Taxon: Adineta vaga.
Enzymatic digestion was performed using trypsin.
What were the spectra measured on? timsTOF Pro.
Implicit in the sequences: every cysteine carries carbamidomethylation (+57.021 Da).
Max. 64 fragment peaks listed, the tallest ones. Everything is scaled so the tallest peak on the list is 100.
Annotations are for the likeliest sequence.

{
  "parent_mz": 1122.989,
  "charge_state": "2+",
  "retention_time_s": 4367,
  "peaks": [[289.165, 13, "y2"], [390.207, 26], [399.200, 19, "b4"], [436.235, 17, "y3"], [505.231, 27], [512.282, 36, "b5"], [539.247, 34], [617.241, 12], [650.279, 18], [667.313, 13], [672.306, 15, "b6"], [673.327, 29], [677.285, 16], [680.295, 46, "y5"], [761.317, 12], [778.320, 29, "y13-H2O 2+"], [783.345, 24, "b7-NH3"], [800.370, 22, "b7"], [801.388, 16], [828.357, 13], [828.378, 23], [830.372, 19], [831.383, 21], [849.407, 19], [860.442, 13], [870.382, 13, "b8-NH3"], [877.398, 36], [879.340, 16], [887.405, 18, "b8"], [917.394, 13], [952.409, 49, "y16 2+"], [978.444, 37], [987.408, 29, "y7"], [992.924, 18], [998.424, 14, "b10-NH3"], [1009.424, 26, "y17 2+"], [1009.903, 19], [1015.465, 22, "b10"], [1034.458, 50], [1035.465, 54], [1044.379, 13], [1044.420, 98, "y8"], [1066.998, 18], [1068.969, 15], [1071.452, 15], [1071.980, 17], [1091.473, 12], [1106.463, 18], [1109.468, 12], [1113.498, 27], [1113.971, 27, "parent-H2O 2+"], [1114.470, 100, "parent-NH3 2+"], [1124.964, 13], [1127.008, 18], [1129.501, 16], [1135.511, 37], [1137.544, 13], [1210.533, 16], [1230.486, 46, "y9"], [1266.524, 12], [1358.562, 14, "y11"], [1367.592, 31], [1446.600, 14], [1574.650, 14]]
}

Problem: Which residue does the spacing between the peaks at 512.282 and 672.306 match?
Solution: With a residue mass of 160.031, cysteine (C) with carbamidomethylation matches the gap of 160.024.

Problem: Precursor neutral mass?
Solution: Neutral mass: 2243.963 Da; formula: (m/z − 1.00728) × 2.

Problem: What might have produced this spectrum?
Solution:
#1 NLNGLCQSGAWGCFDEFNR (confidence 99%)

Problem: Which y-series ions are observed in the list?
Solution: y2, y3, y5, y7, y8, y9, y11, y16 and y17.